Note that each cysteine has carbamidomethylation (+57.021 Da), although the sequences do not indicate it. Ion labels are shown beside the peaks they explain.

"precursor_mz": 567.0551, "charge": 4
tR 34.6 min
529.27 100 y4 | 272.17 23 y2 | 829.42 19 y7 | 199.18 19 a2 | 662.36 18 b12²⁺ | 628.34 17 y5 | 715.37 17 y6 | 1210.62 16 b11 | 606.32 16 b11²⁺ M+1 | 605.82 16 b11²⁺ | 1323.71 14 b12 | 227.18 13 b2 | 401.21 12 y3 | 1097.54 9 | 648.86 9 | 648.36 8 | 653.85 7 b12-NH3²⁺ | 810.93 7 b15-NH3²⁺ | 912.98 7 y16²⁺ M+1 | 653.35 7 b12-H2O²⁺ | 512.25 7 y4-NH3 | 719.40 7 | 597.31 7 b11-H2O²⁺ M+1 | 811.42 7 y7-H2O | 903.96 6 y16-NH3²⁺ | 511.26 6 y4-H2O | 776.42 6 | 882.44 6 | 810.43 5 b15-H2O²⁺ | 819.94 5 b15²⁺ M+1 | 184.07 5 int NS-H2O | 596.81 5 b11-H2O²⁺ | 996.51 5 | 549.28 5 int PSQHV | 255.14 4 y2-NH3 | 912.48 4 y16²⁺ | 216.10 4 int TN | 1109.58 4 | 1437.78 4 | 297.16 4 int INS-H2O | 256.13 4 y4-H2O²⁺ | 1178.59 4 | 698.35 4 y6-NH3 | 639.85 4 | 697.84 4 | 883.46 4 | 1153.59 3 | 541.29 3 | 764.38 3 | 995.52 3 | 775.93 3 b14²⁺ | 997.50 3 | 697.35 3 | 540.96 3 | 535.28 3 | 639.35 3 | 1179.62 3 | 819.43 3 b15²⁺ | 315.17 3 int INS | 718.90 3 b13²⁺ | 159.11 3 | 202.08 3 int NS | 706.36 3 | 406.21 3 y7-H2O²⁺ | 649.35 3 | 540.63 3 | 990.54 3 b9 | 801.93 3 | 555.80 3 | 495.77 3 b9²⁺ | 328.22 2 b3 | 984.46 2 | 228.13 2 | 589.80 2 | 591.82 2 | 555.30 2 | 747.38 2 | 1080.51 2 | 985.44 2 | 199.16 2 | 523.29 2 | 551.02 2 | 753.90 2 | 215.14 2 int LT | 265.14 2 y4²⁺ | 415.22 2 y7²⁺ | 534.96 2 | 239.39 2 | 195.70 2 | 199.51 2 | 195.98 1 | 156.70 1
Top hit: ILTNPSQHVYGLINSVQEPR
Est. probability: 99%
Lower-ranked matches: nothing close
Mods: none
Elemental formula: C100H161N29O31
Calculated monoisotopic mass: 2264.1913 Da
Mass error: -0.0 ppm
Bond coverage: 12 of 19
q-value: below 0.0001
Protein's organism: Ferrimicrobium acidiphilum
Measured neutral mass: 2264.191 Da

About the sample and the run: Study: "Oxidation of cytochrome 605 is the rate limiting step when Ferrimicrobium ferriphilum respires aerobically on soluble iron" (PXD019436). Material from Ferrimicrobium acidiphilum DSM 19497 was analysed. Recorded for this sample: strain: DSM 19497; material: cells. Proteolysis was carried out with trypsin. Fragmentation: HCD; instrument: Orbitrap Fusion.